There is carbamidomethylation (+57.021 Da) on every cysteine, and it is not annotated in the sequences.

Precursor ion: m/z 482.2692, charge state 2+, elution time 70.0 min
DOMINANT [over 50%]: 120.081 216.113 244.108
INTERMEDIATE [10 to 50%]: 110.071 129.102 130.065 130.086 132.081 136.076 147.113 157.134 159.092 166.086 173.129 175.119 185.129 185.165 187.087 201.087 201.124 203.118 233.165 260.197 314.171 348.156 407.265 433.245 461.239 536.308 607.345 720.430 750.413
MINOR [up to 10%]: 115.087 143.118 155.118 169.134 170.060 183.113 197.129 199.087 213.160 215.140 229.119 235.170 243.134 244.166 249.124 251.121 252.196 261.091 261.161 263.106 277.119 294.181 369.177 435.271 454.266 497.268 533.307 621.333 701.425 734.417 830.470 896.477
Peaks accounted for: 120.081 F immonium | 129.102 y1-H2O+ | 130.086 y1-NH3+ | 147.113 y1+ | 159.092 W immonium | 216.113 a2+ | 244.108 b2+ | 260.197 y2+ | 314.171 int(LAE) | 348.156 int(AEF) | 407.265 y3+ | 461.239 int(LAEF) | 536.308 y4+ | 607.345 y5+ | 720.430 y6+
Shortlist:
- GWLAEFIK: 0.99
Modified residues: none | Bond coverage: 6 of 7 | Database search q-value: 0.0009 | Source protein: NAD-dependent epimerase/dehydratase family protein (GQ588_09990, A0A857DJQ2) | Residues: 261-268 | Protein's organism: Dehalobacter restrictus | Neutral mass: 962.524 Da | Residues whose order the peaks leave open: G1-W2

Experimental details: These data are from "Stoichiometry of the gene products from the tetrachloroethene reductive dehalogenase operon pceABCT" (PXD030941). The sample material stems from Dehalobacter restrictus. The protease used was trypsin. Fragment spectra were generated by HCD and measured on Orbitrap Exploris 480.